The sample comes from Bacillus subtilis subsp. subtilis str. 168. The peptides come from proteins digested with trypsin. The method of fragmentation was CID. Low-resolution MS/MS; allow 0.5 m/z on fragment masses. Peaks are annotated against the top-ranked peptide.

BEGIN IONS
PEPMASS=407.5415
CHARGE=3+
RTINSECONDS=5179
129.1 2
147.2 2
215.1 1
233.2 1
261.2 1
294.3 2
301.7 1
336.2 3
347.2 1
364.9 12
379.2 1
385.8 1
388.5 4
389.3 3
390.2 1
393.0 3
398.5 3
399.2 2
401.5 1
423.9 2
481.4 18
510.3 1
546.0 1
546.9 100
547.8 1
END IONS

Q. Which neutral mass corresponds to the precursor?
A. 1219.603 Da, obtained as 3 × (m/z − 1.00728).

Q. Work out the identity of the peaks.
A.
m/z 364.9: y9(3+)
m/z 481.4: y8(2+)
m/z 546.9: y9(2+)

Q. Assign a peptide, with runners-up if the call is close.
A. GAMDMIRALDK, 99%

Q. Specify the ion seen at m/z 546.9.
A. Ion y9(2+) is the peak at m/z 546.9: the last 9 residues (MDMIRALDK), charge 2+.

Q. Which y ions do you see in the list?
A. y8 and y9.